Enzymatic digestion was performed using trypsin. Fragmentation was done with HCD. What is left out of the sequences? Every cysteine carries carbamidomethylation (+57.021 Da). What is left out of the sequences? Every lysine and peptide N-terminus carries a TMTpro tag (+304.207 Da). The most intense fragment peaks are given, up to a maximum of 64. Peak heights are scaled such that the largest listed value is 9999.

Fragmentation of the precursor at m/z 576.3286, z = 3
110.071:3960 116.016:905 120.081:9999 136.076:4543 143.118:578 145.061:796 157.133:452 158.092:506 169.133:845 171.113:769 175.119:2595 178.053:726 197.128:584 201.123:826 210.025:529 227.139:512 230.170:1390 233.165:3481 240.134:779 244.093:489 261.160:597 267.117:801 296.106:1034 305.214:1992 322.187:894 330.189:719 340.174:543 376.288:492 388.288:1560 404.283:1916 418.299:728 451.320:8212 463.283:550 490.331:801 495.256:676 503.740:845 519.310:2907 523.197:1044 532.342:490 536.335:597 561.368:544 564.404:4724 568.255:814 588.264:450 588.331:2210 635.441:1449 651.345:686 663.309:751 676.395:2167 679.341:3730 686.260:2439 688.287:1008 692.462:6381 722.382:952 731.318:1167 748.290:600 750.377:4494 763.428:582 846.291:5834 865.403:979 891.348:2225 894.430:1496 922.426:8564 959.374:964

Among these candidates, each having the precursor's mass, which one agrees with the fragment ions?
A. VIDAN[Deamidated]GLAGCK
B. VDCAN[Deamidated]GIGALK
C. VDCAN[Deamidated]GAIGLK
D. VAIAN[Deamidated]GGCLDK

B

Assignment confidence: very high
Marked peaks:
| m/z | ion |
|---|---|
| 244.093 | internal AN[Deamidated]G |
| 305.214 | whole tag |
| 376.288 | a1 |
| 404.283 | b1 |
| 451.320 | y1 |
| 519.310 | b2 |
| 564.404 | y2 |
| 635.441 | y3 |
| 651.345 | a3 |
| 679.341 | b3 |
| 692.462 | y4 |
| 722.382 | a4 |
| 750.377 | b4 |
| 865.403 | b5 |
| 894.430 | a6 |
| 922.426 | b6 |